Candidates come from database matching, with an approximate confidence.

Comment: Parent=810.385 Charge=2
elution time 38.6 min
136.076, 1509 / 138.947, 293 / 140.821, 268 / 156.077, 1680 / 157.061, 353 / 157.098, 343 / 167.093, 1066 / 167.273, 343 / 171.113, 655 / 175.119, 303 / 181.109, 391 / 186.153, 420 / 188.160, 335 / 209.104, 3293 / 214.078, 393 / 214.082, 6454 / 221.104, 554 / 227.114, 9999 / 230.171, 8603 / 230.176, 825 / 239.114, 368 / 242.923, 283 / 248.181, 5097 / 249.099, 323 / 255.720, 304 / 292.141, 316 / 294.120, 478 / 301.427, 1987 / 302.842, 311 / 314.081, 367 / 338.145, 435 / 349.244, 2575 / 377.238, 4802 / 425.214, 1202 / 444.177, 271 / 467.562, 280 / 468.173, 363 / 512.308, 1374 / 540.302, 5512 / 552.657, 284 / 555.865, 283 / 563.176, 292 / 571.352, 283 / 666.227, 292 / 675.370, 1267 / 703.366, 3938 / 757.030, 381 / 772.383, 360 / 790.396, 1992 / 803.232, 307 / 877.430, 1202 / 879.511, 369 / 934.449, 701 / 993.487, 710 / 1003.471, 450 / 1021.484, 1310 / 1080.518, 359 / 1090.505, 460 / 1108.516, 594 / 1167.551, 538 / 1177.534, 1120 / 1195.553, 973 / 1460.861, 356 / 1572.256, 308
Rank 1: (+229.16)-FYYSSGSSSPTHA (0.99)
Chemical formula: C70[13C]4H103N16[15N]O24 | Explained intensity: 67% | Protein's organism: Mus musculus | Neutral mass: 1618.755 Da | Specificity: one end was not made by the enzyme | Order not shown by the fragments: P10-T11, H12-A13
Matched peaks: {"136.076": "imm. Y", "209.104": "y2-H2O", "221.104": "int. TH-H2O", "227.114": "y2", "230.171": "intact tag", "239.114": "int. TH", "349.244": "a1", "377.238": "b1", "425.214": "y4", "512.308": "a2", "540.302": "b2", "675.370": "a3", "703.366": "b3", "772.383": "b4-H2O", "790.396": "b4", "877.430": "b5", "934.449": "b6", "993.487": "a7", "1003.471": "b7-H2O", "1021.484": "b7", "1080.518": "a8", "1090.505": "b8-H2O", "1108.516": "b8", "1167.551": "a9", "1177.534": "b9-H2O", "1195.553": "b9"}

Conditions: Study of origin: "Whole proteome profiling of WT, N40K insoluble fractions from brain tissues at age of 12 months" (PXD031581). The sample originates from Mus musculus. Sample details: run type: fraction series; material: hippocampus; time: 12 months of age; extract: RIPA-insoluble fraction (8 M urea, 2% SDS); tmt mix: wild type and N40K transgenic; fraction: 15. Proteolysis was carried out with trypsin. Fragmentation was carried out by HCD, with Q Exactive HF as the instrument.